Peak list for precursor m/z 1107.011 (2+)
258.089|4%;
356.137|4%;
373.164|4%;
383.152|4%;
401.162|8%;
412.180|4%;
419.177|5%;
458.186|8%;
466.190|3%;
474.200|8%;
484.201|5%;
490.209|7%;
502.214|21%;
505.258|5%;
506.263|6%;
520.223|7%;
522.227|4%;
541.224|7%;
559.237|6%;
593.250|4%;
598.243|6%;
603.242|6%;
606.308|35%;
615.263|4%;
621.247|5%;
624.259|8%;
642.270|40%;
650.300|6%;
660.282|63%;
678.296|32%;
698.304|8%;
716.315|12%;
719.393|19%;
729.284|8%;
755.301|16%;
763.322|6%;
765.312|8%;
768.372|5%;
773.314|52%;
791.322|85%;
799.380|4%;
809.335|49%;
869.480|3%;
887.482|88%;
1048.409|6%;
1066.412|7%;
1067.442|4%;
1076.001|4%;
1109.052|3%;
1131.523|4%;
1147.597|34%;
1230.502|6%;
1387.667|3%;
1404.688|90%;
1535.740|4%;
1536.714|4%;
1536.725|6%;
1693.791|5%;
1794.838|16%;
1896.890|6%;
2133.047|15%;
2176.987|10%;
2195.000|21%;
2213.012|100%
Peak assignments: y4 505.258, y5 606.308, y6 719.393, y8 887.482, y10 1147.597, y12 1404.688, y13 1535.740, y13++ 768.372, y15 1693.791, y16 1794.838, b4 419.177, b5 520.223, b7 678.296, b8 809.335, b10 1066.412, y8-H2O 869.480, y12-NH3 1387.667, b4-H2O 401.162, b5-H2O 502.214, b6-H2O 559.237, b7-H2O 660.282, b8-H2O 791.322, b10-H2O 1048.409, a7 650.300, precursor 2213.012, int PC[Carbamidomethyl] 258.089, int PC[Carbamidomethyl]PYP 615.263
Assignment: ESTTTGTMPC[Carbamidomethyl]PYPALTTEQK
Certainty: 0.90
Also possible: none
Modifications: carbamidomethylation on C10
Formula: C93H149N23O35S2
Monoisotopic mass: 2212.0028 Da
Taxon: Mus musculus
Neutral mass: 2212.007 Da

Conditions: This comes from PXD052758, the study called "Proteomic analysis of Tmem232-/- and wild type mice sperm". Material from Mus musculus was analysed. The sample: material: sperm from caudal epididymis; time: 8 weeks old; multiplexed genotypes: Tmem232 knockout and wild type. The proteins underwent trypsin digestion. Acquisition instrument: timsTOF Pro. Fragment m/z values are singly charged equivalents where a charge could be assigned, and as recorded otherwise.